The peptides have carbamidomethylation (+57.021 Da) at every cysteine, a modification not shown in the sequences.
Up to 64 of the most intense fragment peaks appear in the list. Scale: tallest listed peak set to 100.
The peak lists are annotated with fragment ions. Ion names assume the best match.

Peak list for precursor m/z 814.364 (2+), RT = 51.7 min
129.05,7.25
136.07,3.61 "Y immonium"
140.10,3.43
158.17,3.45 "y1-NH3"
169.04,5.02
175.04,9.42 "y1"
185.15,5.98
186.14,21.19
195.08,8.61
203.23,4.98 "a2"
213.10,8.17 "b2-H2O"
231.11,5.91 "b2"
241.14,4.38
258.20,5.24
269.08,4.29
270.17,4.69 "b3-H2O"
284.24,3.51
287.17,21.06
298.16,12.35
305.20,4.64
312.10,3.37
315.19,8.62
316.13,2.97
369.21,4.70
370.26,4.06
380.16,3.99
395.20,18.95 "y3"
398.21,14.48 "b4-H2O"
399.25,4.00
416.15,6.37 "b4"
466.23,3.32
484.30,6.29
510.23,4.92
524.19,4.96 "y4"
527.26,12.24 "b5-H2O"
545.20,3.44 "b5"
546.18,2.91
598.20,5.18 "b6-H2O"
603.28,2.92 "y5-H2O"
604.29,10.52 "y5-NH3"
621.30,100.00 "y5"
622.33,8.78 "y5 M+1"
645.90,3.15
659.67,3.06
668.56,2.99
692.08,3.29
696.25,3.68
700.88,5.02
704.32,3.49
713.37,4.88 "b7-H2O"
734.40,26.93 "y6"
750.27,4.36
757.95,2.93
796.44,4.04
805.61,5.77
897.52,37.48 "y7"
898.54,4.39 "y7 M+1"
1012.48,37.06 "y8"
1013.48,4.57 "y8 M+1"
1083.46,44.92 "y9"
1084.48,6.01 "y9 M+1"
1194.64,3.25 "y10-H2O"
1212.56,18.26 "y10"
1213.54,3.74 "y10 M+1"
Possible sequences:
- ETGQEADYLPEGYR	very high, 99%
PTMs: none | Backbone bonds with an ion: 10 of 13 | Precursor neutral mass: 1626.713 Da | Order not shown by the fragments: E1-T2, G3-Q4, G12-Y13

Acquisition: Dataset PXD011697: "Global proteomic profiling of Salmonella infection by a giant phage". Experimental condition: organism: Salmonella enterica serovar Typhimurium; material: cells; medium: M9CA medium with glucose. Protein digestion was performed with trypsin. MS used: Orbitrap Fusion Lumos. Low-resolution MS/MS; allow 0.5 m/z on fragment masses.